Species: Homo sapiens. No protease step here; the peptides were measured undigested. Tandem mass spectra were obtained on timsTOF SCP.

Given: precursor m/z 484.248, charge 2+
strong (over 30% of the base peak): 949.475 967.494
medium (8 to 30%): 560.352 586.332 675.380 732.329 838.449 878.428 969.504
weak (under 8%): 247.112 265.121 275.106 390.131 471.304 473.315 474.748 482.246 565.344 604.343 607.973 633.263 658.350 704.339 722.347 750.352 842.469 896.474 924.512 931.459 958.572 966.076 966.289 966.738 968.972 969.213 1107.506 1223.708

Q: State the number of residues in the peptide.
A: Number of residues: 8.

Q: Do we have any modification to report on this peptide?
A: No, none.

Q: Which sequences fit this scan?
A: EYDSRVKA
Posterior probability: 99%

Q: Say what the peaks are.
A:
ion	m/z
y4	473.32
y5	560.35
y6	675.38
y7	838.45
b6	750.35
b7	878.43
y6-NH3	658.35
b2-H2O	275.11
b3-H2O	390.13
b5-H2O	633.26
b6-H2O	732.33
a2	265.12
a6	722.35
precursor	967.49
int. SRVK	471.30

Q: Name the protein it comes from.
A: 26S proteasome regulatory subunit 6A (PSMC3, P17980), residues 167 to 174.